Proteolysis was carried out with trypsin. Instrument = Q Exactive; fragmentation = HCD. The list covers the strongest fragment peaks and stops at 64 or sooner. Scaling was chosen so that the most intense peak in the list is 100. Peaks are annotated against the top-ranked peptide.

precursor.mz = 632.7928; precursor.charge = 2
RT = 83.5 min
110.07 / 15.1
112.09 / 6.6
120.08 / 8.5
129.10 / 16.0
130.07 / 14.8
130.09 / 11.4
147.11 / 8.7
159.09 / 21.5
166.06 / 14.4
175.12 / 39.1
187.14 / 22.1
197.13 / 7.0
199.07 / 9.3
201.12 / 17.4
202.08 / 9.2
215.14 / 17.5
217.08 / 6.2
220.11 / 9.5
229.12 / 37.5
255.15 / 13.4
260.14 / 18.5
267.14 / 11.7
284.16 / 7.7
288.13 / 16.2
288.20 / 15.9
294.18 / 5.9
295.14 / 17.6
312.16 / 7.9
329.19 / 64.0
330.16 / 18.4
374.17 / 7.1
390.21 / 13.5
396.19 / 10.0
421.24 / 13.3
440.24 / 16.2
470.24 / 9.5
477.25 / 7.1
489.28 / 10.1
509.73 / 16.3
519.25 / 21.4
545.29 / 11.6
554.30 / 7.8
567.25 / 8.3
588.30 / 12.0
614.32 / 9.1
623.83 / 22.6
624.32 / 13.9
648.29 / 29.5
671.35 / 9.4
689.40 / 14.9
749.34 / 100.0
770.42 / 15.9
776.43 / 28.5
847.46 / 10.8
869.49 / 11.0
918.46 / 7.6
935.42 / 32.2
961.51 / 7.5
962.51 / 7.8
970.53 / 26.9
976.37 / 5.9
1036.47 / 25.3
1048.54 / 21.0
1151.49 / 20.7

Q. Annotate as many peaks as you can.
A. y1 = 175.12, y4 = 519.25, y5 = 648.29, y6 = 749.34, y7 = 935.42, y8 = 1036.47, y9 = 1151.49, b2 = 229.12, b3 = 330.16, y8-H2O^2 = 509.73, y9-H2O^2 = 567.25, b3-H2O = 312.16, a2 = 201.12, imm R-NH3 = 112.09, imm W = 159.09

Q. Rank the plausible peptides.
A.
1. IDTWTETNER	99%

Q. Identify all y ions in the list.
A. y1, y4, y5, y6, y7, y8 and y9.